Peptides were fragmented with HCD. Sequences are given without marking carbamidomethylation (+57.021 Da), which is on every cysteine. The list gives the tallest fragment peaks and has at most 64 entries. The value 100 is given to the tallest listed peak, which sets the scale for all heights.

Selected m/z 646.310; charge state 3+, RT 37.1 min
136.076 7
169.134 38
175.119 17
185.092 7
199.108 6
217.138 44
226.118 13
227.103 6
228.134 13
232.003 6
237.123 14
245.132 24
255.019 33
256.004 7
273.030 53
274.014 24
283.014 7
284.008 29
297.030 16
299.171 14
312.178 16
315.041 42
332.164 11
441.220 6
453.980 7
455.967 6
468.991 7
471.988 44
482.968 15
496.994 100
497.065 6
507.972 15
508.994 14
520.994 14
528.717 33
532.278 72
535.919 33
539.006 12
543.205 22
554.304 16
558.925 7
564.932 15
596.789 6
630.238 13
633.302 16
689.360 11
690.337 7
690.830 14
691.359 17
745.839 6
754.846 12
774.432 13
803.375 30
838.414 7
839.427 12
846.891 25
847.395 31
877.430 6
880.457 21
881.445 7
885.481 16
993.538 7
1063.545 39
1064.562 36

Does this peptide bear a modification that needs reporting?
No modification to report.

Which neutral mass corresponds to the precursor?
The calculation (m/z − 1.00728) × 3 returns 1935.908 Da.

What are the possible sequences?
1. LMSPENSDPQFHLEHR, probability 90%

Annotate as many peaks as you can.
175.119 y1, 217.138 a2, 245.132 b2, 312.178 y2, 332.164 b3, 441.220 y3, 532.278 y8++, 535.919 y13+++, 543.205 internal PENSD, 554.304 y4, 564.932 y14+++, 633.302 y10++, 691.359 y5, 745.839 y12-H2O++, 754.846 y12++, 803.375 y13++, 846.891 y14++, 847.395 y14++ isotope, 1063.545 y8